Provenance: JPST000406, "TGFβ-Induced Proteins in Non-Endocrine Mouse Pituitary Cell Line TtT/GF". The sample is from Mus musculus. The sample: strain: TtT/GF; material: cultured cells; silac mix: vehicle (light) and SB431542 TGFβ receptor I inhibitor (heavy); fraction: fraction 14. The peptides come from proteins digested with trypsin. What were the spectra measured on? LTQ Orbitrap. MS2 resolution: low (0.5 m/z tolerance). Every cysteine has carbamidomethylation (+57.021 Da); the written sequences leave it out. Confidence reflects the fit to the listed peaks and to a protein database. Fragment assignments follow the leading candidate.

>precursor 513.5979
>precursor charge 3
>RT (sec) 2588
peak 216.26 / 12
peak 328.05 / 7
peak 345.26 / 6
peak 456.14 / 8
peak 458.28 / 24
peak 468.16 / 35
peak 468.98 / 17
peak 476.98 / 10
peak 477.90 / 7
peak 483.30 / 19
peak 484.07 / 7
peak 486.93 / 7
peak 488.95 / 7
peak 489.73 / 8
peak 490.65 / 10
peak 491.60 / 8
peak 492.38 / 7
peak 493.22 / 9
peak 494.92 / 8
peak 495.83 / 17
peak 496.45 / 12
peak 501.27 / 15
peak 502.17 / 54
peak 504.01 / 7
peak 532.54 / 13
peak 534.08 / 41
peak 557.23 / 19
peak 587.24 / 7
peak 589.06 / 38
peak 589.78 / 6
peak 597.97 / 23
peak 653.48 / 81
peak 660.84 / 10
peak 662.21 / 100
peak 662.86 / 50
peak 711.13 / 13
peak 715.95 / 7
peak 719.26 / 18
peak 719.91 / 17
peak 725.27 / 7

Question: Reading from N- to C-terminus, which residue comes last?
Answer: Lysine, symbol K.

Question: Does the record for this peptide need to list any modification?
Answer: Yes. Modification list: a heavy SILAC label on K13.

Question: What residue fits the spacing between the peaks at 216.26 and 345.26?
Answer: The interval measures 129.00 and matches glutamate (E), residue mass 129.04.

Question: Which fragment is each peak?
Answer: y(4) 458.28, y(5) +V 557.23, y(8)++ +HQL 468.16, y(9)++ +M 534.08, y(10)++ +Q 597.97, y(11)++ +E 662.21, y(12)++ +N 719.26, b(2) +TN 216.26, b(3) +E 345.26, b(3)-NH3 328.05, b(4)-NH3 456.14, b(5)-NH3 587.24

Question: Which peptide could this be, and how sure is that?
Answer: {"TNEQMHQLVAAYK(+6)": "99%"}

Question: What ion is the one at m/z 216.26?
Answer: The ion observed at m/z 216.26 is b(2). It represents the first 2 residues (TN), charge 1+.

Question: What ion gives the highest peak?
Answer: You are looking at y(11)++ at m/z 662.21, which corresponds to the last 11 residues (EQMHQLVAAYK), charge 2+.

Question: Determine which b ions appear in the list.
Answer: b2 and b3.

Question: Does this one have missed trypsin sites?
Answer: There are none.